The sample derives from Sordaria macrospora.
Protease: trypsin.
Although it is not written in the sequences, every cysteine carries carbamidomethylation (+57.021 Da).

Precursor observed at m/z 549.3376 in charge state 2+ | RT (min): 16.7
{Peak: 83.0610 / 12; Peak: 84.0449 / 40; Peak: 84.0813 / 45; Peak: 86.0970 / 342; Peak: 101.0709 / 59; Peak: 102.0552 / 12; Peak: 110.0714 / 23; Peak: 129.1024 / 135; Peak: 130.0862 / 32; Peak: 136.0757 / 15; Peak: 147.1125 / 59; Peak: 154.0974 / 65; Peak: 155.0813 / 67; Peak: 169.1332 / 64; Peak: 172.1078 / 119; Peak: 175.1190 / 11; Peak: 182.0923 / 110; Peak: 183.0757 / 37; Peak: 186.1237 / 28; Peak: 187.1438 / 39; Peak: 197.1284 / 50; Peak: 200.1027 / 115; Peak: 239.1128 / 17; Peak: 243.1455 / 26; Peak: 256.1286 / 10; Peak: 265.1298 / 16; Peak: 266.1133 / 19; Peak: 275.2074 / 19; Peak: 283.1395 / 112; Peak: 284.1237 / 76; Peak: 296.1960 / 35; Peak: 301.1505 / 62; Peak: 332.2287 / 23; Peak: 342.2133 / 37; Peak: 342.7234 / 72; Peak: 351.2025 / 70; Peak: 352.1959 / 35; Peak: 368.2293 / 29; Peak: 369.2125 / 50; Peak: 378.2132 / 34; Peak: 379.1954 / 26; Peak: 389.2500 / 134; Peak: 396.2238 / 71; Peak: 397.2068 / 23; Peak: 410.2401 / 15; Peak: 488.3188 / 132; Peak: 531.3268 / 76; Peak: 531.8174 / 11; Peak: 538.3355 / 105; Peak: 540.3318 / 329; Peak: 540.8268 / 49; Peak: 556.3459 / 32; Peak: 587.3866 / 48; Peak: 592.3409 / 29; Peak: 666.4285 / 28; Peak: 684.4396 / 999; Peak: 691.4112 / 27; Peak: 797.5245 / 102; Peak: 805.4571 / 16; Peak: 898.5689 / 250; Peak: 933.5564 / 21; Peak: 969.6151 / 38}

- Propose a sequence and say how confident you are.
  QATLPVVGGKK
Conf.: 0.99
Other candidates: none

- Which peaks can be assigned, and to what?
  * 147.1125 = y1
* 275.2074 = y2
* 332.2287 = y3
* 389.2500 = y4
* 488.3188 = y5
* 587.3866 = y6
* 684.4396 = y7
* 342.7234 = y7 2+
* 797.5245 = y8
* 898.5689 = y9
* 969.6151 = y10
* 200.1027 = b2
* 301.1505 = b3
* 129.1024 = y1-H2O
* 130.0862 = y1-NH3
* 182.0923 = b2-H2O
* 183.0757 = b2-NH3
* 283.1395 = b3-H2O
* 284.1237 = b3-NH3
* 396.2238 = b4-H2O
* 397.2068 = b4-NH3
* 592.3409 = b6-H2O
* 691.4112 = b7-H2O
* 805.4571 = b9-H2O
* 933.5564 = b10-H2O
* 101.0709 = a1
* 172.1078 = a2
* 540.3318 = parent-H2O 2+
* 540.8268 = parent-NH3 2+
* 169.1332 = int. PV-CO
* 186.1237 = int. GK
* 197.1284 = int. PV
* 243.1455 = int. GGK
* 296.1960 = int. PVV
* 342.2133 = int. VGGK
* 410.2401 = int. PVVGG
* 538.3355 = int. PVVGGK
* 84.0449 = Imm-Q-NH3
* 84.0813 = Imm-K-NH3
* 86.0970 = Imm-L/I

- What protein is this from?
  Proline--tRNA ligase (SMACR_01158, A0A8S8ZFQ8), residues 32 to 42.

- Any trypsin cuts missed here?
  After K10; 1 in total.

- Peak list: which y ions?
  y1, y2, y3, y4, y5, y6, y7, y8, y9 and y10.